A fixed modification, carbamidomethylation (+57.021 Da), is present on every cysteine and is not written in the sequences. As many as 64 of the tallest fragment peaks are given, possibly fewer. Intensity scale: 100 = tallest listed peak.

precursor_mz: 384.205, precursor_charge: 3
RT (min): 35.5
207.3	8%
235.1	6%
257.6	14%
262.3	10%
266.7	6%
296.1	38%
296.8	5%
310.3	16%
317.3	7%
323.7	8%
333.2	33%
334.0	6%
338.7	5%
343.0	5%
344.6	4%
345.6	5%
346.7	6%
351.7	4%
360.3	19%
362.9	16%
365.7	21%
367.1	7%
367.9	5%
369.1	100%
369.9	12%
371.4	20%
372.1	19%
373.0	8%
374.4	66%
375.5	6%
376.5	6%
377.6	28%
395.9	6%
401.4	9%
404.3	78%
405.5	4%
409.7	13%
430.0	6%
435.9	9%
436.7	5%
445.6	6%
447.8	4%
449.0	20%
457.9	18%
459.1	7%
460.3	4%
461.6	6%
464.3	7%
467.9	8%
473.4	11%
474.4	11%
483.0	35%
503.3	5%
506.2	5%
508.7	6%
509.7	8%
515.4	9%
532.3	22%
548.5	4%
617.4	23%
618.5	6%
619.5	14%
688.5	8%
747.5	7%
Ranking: {"ADRYLQAASR": "99%"}
Mods: none
Chemical formula: C48H79N17O16
Intensity explained: 35%
Cleavages seen: 5 of 9
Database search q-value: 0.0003
Precursor neutral mass: 1149.593 Da
Order not shown by the fragments: A1-D2, R3-L5, S9-R10
Identified fragments: y2 at 262.3, y5^2 at 266.7, b5^2 at 310.3, y3 at 333.2, b6^2 at 374.4, y4 at 404.3, y4 isotope at 405.5, b7^2 at 409.7, y8^2 at 483.0, y5-NH3 at 515.4, y5 at 532.3, b5 at 619.5, b6 at 747.5

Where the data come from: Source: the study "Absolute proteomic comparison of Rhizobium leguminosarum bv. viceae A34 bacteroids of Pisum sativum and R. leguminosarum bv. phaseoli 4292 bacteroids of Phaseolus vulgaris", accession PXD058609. Experimental condition: material: root nodule bacteroids. Peptides were generated by digestion with trypsin. Data were collected with CID fragmentation on LTQ Orbitrap. Fragment tolerance: 0.5 m/z.